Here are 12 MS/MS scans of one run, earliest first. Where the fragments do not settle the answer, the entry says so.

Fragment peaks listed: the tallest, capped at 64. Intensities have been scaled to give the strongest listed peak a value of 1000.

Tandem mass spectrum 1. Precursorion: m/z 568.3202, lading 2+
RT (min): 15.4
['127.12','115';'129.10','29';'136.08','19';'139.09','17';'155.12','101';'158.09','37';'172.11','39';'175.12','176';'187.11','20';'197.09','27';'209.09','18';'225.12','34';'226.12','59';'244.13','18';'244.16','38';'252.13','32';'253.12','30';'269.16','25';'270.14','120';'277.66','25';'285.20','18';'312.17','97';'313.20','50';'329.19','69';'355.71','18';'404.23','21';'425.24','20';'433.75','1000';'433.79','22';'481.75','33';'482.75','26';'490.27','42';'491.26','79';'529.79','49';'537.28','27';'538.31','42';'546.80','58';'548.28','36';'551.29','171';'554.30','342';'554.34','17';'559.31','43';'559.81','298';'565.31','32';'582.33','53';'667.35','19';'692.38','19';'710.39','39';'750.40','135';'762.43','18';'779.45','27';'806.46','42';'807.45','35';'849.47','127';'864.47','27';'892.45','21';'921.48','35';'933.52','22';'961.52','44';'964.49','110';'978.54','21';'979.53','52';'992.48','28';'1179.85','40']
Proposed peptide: (+26)-KDVGRPQPGR
Confidence in the match: very likely
Matched intensity: 75%; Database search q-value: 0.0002; Taxon: Homo sapiens; Observed mass: 1134.626 Da
Identified fragments:
ion	m/z
a1	127.12
b1	155.12
y1-17	158.09
y1	175.12
int. PQ	226.12
b2-18	252.13
b2-17	253.12
b2	270.14
y5^2	277.66
y3-17	312.17
int. VGR	313.20
y3	329.19
y6^2	355.71
b7^2	404.23
y8-17^2	425.24
y8^2	433.75
y9-17^2	482.75
y9^2	491.26
y5-17	537.28
y5	554.30
a5	554.34
precursor-18^2	559.31
precursor-17^2	559.81
b5-17	565.31
b5	582.33
y7-17	750.40
a7	779.45
b7	807.45
y8-17	849.47
a9	933.52
b9	961.52
y9-17	964.49

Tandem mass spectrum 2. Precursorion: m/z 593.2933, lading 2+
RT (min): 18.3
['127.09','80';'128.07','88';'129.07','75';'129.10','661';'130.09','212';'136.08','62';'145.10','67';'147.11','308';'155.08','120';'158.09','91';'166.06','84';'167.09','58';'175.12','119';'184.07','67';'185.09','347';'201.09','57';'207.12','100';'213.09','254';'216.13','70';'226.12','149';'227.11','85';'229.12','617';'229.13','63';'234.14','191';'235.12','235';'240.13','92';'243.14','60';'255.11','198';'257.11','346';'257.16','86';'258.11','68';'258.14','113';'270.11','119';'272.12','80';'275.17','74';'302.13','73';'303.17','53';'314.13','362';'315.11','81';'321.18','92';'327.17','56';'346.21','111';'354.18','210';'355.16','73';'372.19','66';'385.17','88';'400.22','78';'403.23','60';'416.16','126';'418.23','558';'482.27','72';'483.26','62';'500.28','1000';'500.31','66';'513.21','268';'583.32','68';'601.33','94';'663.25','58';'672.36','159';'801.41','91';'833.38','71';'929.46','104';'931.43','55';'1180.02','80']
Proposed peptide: (+26)-TEGAEATPGAQK
Confidence in the match: very likely
Matched intensity: 58%; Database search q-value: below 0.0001; Taxon: Homo sapiens; Observed mass: 1184.572 Da
Identified fragments:
ion	m/z
int. PG-28	127.09
b1	128.07
int. GA	129.07
y1-18	129.10
y1-17	130.09
y1	147.11
int. PG	155.08
int. AE	201.09
int. PGA	226.12
a2	229.12
b2	257.11
y2-18	257.16
int. EGA	258.11
y2-17	258.14
int. AEA	272.12
y2	275.17
int. EAT	302.13
b3	314.13
int. ATPG	327.17
y3	346.21
int. PGAQ	354.18
b4	385.17
y4	403.23
y5-17	483.26
y5	500.28
y6-18	583.32
y6	601.33
y7	672.36
y8	801.41
y10	929.46

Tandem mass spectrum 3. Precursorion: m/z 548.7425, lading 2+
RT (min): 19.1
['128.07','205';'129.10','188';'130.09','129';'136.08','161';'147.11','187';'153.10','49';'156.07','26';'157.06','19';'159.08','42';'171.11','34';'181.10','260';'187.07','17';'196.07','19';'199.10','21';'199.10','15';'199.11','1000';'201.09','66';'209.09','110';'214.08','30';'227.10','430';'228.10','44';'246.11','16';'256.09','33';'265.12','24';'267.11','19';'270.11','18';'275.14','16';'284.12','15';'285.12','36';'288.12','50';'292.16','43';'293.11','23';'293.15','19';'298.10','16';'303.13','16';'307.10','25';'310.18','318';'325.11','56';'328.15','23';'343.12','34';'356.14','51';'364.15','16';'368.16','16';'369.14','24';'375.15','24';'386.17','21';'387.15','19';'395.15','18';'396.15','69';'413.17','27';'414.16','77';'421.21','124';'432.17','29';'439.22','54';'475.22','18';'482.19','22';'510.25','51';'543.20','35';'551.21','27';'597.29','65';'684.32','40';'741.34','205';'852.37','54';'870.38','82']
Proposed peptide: (+26)-EAEGSSAEYK
Confidence in the match: very likely
Matched intensity: 79%; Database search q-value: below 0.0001; Taxon: Homo sapiens; Observed mass: 1095.470 Da
Identified fragments:
ion	m/z
a1	128.07
y1-18	129.10
y1-17	130.09
imm. Y	136.08
y1	147.11
b1	156.07
int. SA	159.08
int. EG	187.07
a2	199.11
int. AE	201.09
b2-18	209.09
b2	227.10
int. SSA-18	228.10
int. SSA	246.11
int. EY-28	265.12
int. SAE-18	270.11
int. SAE	288.12
y2-18	292.16
int. EY	293.11
y2-17	293.15
int. GSSA	303.13
y2	310.18
a3	328.15
b3	356.14
int. AEY	364.15
int. SSAE	375.15
b4-18	395.15
b4	413.17
y3-18	421.21
y3	439.22
b5-18	482.19
y4	510.25
y5	597.29
y6	684.32
y7	741.34
y8-18	852.37
y8	870.38

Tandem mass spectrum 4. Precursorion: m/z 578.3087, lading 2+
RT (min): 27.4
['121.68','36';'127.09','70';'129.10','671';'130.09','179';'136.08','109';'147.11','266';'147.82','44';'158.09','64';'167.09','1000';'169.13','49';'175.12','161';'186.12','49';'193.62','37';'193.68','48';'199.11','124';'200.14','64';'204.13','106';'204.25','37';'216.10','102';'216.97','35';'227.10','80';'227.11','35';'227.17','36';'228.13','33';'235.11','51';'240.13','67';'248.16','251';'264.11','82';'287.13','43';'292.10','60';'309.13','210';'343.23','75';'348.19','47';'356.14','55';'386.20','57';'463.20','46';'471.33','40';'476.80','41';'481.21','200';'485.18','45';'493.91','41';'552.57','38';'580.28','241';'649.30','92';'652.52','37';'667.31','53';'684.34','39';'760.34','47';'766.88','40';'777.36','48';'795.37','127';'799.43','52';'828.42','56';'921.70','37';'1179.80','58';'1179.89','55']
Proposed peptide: (cam)-HNTAVSQLTK
Confidence in the match: toss-up
Next best: H(cam)NTAVSQLTK - long shot
The site of the modification is ambiguous.
Observed mass: 1154.603 Da
Identified fragments for the first candidate:
ion	m/z
y1-18	129.10
y1-17	130.09
y1	147.11
a1	167.09
int. NT	216.10
y2	248.16
int. NTA	287.13
b2-17	292.10
b2	309.13
y3-18	343.23
int. NTAV	386.20
b4-18	463.20
b4	481.21
b5	580.28
b6-18	649.30
b6	667.31
b7-18	777.36
b7	795.37

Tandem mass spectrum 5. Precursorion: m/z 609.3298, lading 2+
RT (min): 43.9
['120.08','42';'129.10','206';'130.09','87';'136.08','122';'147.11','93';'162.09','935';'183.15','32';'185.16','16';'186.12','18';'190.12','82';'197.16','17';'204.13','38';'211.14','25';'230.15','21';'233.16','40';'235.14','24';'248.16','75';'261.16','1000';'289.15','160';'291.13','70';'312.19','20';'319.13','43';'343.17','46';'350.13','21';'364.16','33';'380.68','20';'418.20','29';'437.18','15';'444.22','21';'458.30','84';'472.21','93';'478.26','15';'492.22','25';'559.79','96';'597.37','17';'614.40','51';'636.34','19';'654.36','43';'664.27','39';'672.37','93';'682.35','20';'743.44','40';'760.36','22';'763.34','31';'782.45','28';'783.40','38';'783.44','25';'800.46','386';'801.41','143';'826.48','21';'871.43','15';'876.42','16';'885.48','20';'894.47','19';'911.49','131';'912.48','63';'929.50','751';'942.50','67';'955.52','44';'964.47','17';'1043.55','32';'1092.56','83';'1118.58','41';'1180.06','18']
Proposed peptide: (+26)-VYEGERPLTK
Confidence in the match: long shot
Observed mass: 1216.645 Da
Identified fragments:
ion	m/z
y1-18	129.10
y1-17	130.09
imm. Y	136.08
y1	147.11
int. PL-28	183.15
int. PL	211.14
y2-18	230.15
y2	248.16
a2	261.16
b2	289.15
int. PLT	312.19
int. GER	343.17
int. YEG	350.13
b6^2	380.68
b3	418.20
y4	458.30
int. EGER	472.21
y5-17	597.37
y5	614.40
y6	743.44
b6	760.36
y7-18	782.45
y7-17	783.44
y7	800.46
y8-18	911.49
y8-17	912.48
y8	929.50
y9	1092.56

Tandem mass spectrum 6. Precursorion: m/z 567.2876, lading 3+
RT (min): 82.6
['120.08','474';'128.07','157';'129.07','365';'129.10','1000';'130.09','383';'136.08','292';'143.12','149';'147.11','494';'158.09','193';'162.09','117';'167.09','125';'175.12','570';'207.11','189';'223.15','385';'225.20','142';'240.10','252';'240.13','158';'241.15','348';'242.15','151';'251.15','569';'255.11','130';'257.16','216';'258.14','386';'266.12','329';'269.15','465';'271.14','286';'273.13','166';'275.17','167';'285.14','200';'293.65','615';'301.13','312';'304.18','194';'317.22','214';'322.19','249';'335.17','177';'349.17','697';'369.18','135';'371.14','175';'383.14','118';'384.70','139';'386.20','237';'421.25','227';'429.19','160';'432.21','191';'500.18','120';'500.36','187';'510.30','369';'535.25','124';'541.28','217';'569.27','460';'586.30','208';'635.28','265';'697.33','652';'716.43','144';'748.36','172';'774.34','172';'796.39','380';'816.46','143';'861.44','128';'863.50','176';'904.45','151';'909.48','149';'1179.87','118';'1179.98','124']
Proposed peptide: (+26)-LEYHQVIQQMEQK
Confidence in the match: very likely
Matched intensity: 44%; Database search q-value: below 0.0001; Taxon: Homo sapiens; Observed mass: 1698.841 Da
Identified fragments:
ion	m/z
y1-18	129.10
y1-17	130.09
imm. Y	136.08
y1	147.11
a2	241.15
y2-18	257.16
y2-17	258.14
b2	269.15
y2	275.17
b4^2	285.14
b5^2	349.17
y3-18	386.20
int. YHQ	429.19
b3	432.21
y4	535.25
a4	541.28
b4	569.27
b5	697.33
y6-17	774.34
b6	796.39
y7	904.45
b7	909.48

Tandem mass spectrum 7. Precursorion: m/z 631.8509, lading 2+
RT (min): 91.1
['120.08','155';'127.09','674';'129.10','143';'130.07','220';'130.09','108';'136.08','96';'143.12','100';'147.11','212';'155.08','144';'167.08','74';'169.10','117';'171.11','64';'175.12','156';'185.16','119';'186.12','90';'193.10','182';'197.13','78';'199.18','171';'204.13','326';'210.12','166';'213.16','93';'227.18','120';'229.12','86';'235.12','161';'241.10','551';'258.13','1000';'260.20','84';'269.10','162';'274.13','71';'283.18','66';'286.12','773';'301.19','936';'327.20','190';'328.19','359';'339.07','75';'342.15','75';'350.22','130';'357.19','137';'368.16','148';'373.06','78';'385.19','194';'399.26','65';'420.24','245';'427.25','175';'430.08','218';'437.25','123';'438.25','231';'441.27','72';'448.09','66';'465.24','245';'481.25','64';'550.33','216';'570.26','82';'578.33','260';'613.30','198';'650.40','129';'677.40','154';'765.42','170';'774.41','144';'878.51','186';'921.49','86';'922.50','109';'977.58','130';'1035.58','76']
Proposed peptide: (+26)-QMVIDVLHPGK
Confidence in the match: very likely
Matched intensity: 64%; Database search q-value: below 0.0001; Taxon: Homo sapiens; Observed mass: 1261.687 Da
Identified fragments:
ion	m/z
a1	127.09
y1-18	129.10
y1-17	130.09
y1	147.11
b1	155.08
int. VI-28	185.16
y2-18	186.12
y2	204.13
int. VI	213.16
int. ID	229.12
int. HP	235.12
a2	258.13
b2-17	269.10
y3-18	283.18
b2	286.12
y3	301.19
int. VID	328.19
int. VLH	350.22
a3	357.19
b3-17	368.16
b3	385.19
y4-18	420.24
int. VIDV	427.25
y4	438.25
int. IDVL	441.27
int. DVLH	465.24
b4-17	481.25
b5	613.30
y6	650.40
y7	765.42
y8	878.51
y9	977.58

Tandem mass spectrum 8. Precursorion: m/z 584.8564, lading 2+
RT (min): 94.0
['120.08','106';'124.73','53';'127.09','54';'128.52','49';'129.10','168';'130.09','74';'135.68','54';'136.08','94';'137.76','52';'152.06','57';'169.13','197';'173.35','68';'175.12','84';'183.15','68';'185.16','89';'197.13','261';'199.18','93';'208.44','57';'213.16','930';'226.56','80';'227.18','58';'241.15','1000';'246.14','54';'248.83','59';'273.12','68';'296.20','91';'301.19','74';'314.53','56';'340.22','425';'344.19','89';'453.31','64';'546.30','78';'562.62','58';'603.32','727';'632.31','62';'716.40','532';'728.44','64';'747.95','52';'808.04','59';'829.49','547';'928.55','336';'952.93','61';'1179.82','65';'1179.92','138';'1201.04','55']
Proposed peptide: (+26)-TLVLIGASGVGR
Confidence in the match: likely
Observed mass: 1167.698 Da
Identified fragments:
ion	m/z
y1	175.12
int. LI-28	199.18
a2	213.16
int. LI	227.18
b2	241.15
int. GASG	273.12
b3	340.22
b4	453.31
y6	546.30
y7	603.32
y8	716.40
y9	829.49
y10	928.55

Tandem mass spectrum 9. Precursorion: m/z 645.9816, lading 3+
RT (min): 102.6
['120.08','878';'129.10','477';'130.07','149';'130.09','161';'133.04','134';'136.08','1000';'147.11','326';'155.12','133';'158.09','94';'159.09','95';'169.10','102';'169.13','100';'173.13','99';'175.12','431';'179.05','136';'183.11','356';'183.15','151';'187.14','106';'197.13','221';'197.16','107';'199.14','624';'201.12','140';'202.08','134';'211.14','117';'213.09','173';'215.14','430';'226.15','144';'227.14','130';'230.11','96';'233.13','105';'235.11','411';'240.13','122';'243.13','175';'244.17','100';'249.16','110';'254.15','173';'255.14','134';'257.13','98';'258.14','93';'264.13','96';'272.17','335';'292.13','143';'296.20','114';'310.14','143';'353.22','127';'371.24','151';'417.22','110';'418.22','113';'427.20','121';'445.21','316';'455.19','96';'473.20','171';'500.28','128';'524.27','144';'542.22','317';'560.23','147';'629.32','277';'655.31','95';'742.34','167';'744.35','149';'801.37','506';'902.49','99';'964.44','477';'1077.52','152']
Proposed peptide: (+26)-EGPYSISVLYGDEEVPR
Confidence in the match: very likely
Matched intensity: 42%; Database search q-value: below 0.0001; Taxon: Homo sapiens; Observed mass: 1934.923 Da
Identified fragments:
ion	m/z
imm. Y	136.08
y1-17	158.09
y1	175.12
b2	213.09
y2-17	255.14
y2	272.17
b3-18	292.13
b3	310.14
y3	371.24
a4	445.21
b4-18	455.19
b4	473.20
y4	500.28
b5-18	542.22
b5	560.23
y5	629.32
b6-18	655.31
b7-18	742.34
y6	744.35
y7	801.37
y8	964.44
y9	1077.52

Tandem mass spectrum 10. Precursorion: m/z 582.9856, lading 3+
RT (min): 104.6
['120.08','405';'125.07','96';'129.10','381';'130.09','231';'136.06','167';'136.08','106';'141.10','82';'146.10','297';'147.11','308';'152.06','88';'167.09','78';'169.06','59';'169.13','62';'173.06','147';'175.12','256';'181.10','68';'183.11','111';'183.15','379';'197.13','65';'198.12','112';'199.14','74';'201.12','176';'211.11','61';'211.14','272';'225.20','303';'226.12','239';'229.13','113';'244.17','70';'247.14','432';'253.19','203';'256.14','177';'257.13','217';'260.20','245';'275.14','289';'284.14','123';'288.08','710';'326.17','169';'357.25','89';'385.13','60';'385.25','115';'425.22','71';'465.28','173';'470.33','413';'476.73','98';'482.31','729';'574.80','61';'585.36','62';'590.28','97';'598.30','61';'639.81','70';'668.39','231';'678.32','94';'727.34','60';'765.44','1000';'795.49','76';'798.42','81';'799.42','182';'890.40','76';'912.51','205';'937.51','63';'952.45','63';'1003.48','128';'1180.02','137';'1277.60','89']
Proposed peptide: (+26)-FTISDHPQPIDPLLK
Confidence in the match: very likely
Matched intensity: 33%; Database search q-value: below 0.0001; Taxon: Homo sapiens; Observed mass: 1745.935 Da
Identified fragments:
ion	m/z
imm. F	120.08
y1-18	129.10
y1-17	130.09
a1	146.10
y1	147.11
a2	247.14
b2-18	257.13
y2	260.20
b2	275.14
int. PID	326.17
y4	470.33
b8^2	476.73
y5	585.36
b5	590.28
b6	727.34
y7	795.49
b8	952.45
b11	1277.60

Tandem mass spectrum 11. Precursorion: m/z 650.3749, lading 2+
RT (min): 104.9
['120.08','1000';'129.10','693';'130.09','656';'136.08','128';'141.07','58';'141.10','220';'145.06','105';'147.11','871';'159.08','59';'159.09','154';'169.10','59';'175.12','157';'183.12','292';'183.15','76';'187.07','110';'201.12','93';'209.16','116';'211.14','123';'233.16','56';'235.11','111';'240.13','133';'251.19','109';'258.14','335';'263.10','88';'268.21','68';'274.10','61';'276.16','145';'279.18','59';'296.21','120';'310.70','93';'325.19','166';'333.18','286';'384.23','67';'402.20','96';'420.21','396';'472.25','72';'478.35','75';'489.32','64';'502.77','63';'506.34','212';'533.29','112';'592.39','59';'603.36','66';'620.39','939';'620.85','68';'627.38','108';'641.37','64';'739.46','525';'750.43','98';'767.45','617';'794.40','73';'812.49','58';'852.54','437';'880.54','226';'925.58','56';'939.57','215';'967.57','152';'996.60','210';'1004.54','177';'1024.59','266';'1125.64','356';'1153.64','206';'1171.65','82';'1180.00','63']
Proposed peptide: (+26)-RLPLNFLSGEK
Confidence in the match: very likely
Matched intensity: 86%; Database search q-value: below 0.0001; Taxon: Homo sapiens; Observed mass: 1298.735 Da
Identified fragments:
ion	m/z
imm. F	120.08
y1-18	129.10
y1-17	130.09
int. SG	145.06
y1	147.11
int. GE-28	159.08
b1	183.12
int. LP-28	183.15
int. GE	187.07
int. LS	201.12
int. LP	211.14
y2-18	258.14
a2	268.21
int. SGE	274.10
y2	276.16
b2-17	279.18
b2	296.21
b5^2	310.70
int. PLN	325.19
y3	333.18
b6^2	384.23
y4-18	402.20
y4	420.21
int. PLNF	472.25
a4	478.35
b4-17	489.32
y9^2	502.77
b4	506.34
y5	533.29
a5	592.39
b5-17	603.36
b5	620.39
precursor-18^2	641.37
a6	739.46
b6-17	750.43
b6	767.45
y7	794.40
a7	852.54
b7	880.54
a8	939.57
b8	967.57
a9	996.60
y9	1004.54
b9	1024.59
a10	1125.64
b10	1153.64

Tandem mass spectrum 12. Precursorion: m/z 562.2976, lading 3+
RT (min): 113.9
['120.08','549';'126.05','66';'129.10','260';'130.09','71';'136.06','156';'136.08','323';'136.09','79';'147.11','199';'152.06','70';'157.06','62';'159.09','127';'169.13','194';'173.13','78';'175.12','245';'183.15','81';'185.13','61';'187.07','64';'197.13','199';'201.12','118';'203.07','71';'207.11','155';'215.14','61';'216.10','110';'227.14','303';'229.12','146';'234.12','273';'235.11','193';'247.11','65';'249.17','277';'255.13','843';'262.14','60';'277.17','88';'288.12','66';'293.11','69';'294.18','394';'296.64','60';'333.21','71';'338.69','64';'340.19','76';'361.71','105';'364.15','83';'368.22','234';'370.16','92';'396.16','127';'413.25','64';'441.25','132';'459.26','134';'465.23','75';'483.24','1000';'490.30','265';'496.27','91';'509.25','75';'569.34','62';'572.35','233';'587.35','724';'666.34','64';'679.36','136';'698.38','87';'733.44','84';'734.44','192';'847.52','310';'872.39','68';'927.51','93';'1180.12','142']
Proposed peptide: (+26)-LDLDLTADSQPPVFK
Confidence in the match: very likely
Matched intensity: 55%; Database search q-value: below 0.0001; Taxon: Homo sapiens; Observed mass: 1683.871 Da
Identified fragments:
ion	m/z
imm. F	120.08
y1-18	129.10
y1-17	130.09
y1	147.11
int. AD	187.07
y3^2	197.13
int. DL-28	201.12
int. DS	203.07
int. LT	215.14
int. SQ	216.10
a2	227.14
int. DL	229.12
b2	255.13
int. TAD	288.12
y2	294.18
b3	368.22
int. PPVF	441.25
b4-18	465.23
b4	483.24
y4	490.30
y5	587.35
b6-18	679.36
y6-17	698.38

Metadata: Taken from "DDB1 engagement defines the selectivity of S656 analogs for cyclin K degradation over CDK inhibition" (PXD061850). Taxonomy: Homo sapiens. Sample details: strain: OCI-AML5; material: cells. The digestion used trypsin. Tandem mass spectra were obtained on Q Exactive HF by means of HCD fragmentation.